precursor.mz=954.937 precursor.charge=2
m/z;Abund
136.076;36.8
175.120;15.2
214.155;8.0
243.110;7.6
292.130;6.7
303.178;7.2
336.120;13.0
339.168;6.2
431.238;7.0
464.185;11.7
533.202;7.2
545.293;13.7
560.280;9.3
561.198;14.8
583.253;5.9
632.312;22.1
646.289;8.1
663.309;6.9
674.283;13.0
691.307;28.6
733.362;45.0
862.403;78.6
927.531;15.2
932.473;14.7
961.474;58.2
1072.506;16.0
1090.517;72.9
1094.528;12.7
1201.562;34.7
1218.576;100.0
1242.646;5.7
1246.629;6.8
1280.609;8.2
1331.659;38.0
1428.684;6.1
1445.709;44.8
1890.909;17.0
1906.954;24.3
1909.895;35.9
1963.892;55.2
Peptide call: DGYQNLQEVETSNQQR 99%
Modified residues: none
Monoisotopic mass: 1907.8609 Da
Backbone bonds with an ion: 12 of 15
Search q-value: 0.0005
Observed mass: 1907.859 Da
Fragment assignments: y1 = 175.120; y2 = 303.178; y3 = 431.238; y5 = 632.312; y6 = 733.362; y7 = 862.403; y8 = 961.474; y9 = 1090.517; y10 = 1218.576; y11 = 1331.659; y12 = 1445.709; b3 = 336.120; b6 = 691.307; y9-H2O = 1072.506; y12-NH3 = 1428.684; b5-NH3 = 561.198; b6-NH3 = 674.283; a6 = 663.309; QN internal = 243.110; YQ internal = 292.130; imm. Y = 136.076

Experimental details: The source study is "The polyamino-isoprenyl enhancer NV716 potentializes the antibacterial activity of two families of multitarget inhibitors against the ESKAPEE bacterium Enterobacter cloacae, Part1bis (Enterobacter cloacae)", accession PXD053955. Sample organism: Enterobacter cloacae. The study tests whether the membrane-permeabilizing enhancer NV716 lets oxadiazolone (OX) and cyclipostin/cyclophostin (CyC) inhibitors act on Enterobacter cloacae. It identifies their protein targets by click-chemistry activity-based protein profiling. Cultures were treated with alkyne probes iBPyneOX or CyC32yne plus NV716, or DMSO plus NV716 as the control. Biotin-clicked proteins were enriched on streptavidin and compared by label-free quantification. Sample conditions: strain: ATCC 23355; material: cell lysate; extract: streptavidin enrichment of click-labelled proteins. Protease: trypsin. Data were collected on Q Exactive Plus. Fragments with a clear isotope pattern were recalculated as singly charged ions.